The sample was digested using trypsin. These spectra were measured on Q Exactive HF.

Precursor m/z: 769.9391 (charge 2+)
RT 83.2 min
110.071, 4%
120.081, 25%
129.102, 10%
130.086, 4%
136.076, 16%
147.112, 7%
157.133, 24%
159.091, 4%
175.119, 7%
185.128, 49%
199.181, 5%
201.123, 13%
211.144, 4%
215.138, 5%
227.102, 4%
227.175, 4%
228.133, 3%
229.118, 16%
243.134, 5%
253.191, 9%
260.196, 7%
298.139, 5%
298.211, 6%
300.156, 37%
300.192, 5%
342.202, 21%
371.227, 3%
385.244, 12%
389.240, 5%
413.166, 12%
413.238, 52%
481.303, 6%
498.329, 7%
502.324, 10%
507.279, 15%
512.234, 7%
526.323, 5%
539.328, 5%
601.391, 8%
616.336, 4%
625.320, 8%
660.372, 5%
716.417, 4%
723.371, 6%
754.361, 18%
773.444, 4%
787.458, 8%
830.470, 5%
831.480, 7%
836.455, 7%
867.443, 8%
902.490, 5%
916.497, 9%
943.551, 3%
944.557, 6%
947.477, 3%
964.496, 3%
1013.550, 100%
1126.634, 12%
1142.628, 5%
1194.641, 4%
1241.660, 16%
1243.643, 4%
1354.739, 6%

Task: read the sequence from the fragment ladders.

From precursor m/z 769.9391 and charge 2+, the neutral mass comes to 1537.864 Da.

y ions read from the C-terminal end; the starting point is water plus a proton (19.018):
y1 147.112: +128.094 = K
y2 260.196: +113.084 = L/I
y3 389.240: +129.044 = E
y4 502.324: +113.084 = L/I
y5 601.391: +99.067 = V
y6 716.417: +115.026 = D
y7 787.458: +71.041 = A
y8 916.497: +129.039 = E
y9 1013.550: +97.053 = P
y10 1126.634: +113.084 = L/I
y11 1241.660: +115.026 = D
y12 1354.739: +113.079 = L/I
Gap between the last y ion and the whole peptide (MH+): 184.13 = tentatively A + L/I, order unknown

b series, read from the N-terminus, beginning at a proton (1.007):
b2 185.128: +184.121 = tentatively A + L/I, order unknown
b3 298.211: +113.083 = L/I
b4 413.238: +115.027 = D
b5 526.323: +113.085 = L/I

Combined: (184.121 Da)LDLPEADVLELK. These steps give only the mass of each gap. Read L as L or I.

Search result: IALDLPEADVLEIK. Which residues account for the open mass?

IA accounts for the 184.121 gap (calc. 184.121).
Total: 1537.860 Da calculated, 1537.864 Da from the precursor.

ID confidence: secure
Explained peaks: y1-H2O = 129.102 | y1-NH3 = 130.086 | y1 = 147.112 | a2 = 157.133 | b2 = 185.128 | internal LD-CO = 201.123 | internal LP = 211.144 | internal LE-CO = 215.138 | internal PE = 227.102 | internal LD = 229.118 | internal LE = 243.134 | y2 = 260.196 | internal PEA = 298.139 | b3 = 298.211 | internal ALD = 300.156 | internal LDL = 342.202 | y3-H2O = 371.227 | a4 = 385.244 | y3 = 389.240 | internal PEAD = 413.166 | b4 = 413.238 | a5 = 498.329 | y4 = 502.324 | y9++ = 507.279 | internal PEADV = 512.234 | b5 = 526.323 | y5 = 601.391 | internal PEADVL = 625.320 | y6 = 716.417 | y7 = 787.458 | y8 = 916.497 | y9 = 1013.550 | y10 = 1126.634 | y11 = 1241.660 | y12 = 1354.739